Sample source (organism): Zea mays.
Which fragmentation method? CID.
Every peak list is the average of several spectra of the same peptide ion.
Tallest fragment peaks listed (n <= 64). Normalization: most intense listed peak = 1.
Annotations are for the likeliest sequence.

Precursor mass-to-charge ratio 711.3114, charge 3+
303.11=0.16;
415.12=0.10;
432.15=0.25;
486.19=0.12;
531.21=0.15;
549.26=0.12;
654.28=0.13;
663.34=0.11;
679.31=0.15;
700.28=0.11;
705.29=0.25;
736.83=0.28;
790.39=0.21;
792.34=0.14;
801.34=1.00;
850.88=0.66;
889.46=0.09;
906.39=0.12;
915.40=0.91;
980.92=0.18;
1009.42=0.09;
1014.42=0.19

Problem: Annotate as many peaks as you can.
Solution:
549.26 y5
790.39 y7
889.46 y8
679.31 y12²⁺
736.83 y13²⁺
801.34 y14²⁺
850.88 y15²⁺
915.40 y16²⁺
980.92 y17²⁺
654.28 y17³⁺
1009.42 y18²⁺
303.11 b3
432.15 b4
531.21 b5
906.39 y16-H2O²⁺
415.12 b4-NH3
705.29 precursor-H2O³⁺

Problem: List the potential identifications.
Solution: NGMEVEDSEDHVQLSTADR (firm, 99%)